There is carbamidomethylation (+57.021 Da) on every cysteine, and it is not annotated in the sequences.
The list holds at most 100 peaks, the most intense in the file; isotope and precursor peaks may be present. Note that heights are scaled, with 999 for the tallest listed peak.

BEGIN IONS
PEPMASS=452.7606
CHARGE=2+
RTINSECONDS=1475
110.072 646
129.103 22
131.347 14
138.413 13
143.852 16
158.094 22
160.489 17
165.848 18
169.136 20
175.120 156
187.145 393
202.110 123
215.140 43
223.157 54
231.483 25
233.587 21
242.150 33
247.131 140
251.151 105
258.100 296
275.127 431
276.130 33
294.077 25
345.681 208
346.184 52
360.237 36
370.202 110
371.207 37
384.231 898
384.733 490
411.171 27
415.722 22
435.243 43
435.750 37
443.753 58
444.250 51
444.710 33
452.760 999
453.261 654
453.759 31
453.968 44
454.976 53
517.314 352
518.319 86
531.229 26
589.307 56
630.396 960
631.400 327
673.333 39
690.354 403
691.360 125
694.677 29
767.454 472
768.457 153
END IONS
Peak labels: 110.07 = H immonium, 158.09 = y1-NH3, 175.12 = y1, 187.15 = int. LT-CO, 215.14 = int. LT, 223.16 = int. HL-CO, 242.15 = int. LQ, 247.13 = a2, 251.15 = int. HL, 275.13 = b2, 276.13 = b2 iso1, 370.20 = b3-H2O, 371.21 = b3-H2O iso1, 384.23 = y6 2+, 384.73 = y6 2+ iso1, 443.75 = precursor-H2O 2+, 444.25 = precursor-NH3 2+, 452.76 = precursor 2+, 453.26 = precursor 2+ iso1, 453.76 = precursor 2+ iso2, 517.31 = y4, 518.32 = y4 iso1, 630.40 = y5, 631.40 = y5 iso1, 767.45 = y6, 768.46 = y6 iso1
Call: HHLQLTR
Assignment confidence: highly likely, 95%
PTMs: none | Molecular formula: C39H65N15O10 | Theoretical neutral mass: 903.5039 Da | Precursor mass error: +3.1 ppm | Backbone bonds with an ion: 4 of 6 | Protein: Bone morphogenetic protein 15 (BMP15, O95972) | Organism: Homo sapiens | Order not fixed by the main ion series: Q4-T6

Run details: Sample origin: Homo sapiens. Digestion was done with trypsin. How were the ions fragmented? By HCD.